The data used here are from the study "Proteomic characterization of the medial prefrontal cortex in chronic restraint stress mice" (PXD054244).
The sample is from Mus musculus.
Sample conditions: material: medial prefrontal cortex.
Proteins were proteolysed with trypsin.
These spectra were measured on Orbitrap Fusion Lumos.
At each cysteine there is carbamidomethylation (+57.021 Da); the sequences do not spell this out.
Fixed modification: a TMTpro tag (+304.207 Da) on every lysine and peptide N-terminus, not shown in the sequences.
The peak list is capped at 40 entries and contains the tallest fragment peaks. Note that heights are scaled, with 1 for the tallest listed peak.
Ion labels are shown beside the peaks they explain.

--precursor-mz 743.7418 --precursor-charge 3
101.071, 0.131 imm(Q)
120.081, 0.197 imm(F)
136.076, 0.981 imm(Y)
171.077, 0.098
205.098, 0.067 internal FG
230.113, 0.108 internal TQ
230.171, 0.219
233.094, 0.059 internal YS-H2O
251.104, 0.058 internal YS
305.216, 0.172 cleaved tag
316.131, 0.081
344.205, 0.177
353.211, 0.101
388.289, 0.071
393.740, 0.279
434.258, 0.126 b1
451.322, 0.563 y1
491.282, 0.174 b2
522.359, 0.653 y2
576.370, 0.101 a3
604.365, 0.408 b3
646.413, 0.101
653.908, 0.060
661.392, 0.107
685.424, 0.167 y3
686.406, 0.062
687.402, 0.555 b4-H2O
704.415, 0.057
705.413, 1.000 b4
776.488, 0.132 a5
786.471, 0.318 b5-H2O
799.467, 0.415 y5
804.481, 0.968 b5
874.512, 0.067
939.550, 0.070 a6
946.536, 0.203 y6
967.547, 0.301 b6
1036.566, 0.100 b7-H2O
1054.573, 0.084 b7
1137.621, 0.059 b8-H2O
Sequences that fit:
1. EGITVYSTQFGGYAK (prob. 99%)
Elemental formula: C90[13C]14H159N19[15N]4O30 | Theoretical neutral mass: 2228.1974 Da | Precursor error: +2.8 ppm | Explained intensity: 85% | Bonds covered: 12 of 14 | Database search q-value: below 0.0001 | Protein: Heme-binding protein 1 (Hebp1, Q9R257) | Position in protein: 126-140 | Measured neutral mass: 2228.204 Da | Order not shown by the fragments: T8-Q9